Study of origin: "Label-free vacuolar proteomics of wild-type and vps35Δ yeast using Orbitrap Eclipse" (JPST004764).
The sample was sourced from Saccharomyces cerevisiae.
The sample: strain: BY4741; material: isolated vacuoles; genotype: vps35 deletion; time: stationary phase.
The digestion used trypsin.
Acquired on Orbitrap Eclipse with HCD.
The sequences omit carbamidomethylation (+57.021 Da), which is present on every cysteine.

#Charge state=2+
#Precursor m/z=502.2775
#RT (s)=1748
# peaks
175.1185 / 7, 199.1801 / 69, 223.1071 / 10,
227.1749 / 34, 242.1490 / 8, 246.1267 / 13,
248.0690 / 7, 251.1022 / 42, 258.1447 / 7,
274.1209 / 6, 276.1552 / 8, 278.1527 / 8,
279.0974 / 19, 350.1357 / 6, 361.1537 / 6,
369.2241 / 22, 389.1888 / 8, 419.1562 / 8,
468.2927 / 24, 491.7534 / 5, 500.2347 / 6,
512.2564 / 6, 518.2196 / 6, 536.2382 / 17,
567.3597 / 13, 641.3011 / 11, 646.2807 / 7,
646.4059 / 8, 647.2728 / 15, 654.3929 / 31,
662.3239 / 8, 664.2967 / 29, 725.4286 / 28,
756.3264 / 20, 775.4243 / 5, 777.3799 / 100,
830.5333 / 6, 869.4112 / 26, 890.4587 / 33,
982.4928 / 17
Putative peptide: LLIQEEMK
Estimated confidence: 99%
Modified residues: none
Chemical formula: C44H78N10O14S
Share of listed intensity explained: 47%
Bond coverage: 5 of 7
Order taken from the database: M7-K8
Peak assignments: 278.1527 -> y2; 536.2382 -> y4; 664.2967 -> y5; 777.3799 -> y6; 389.1888 -> y6^2; 890.4587 -> y7; 227.1749 -> b2; 646.2807 -> y5-H2O; 647.2728 -> y5-NH3; 199.1801 -> a2; 242.1490 -> int(IQ); 500.2347 -> int(IQEE)
Likely interfering peptide: DYASVVPPR (2+, m/z 502.26): 175.1185 -> y1; 279.0974 -> b2; 350.1357 -> b3; 369.2241 -> y3; 468.2927 -> y4; 567.3597 -> y5; 654.3929 -> y6; 725.4286 -> y7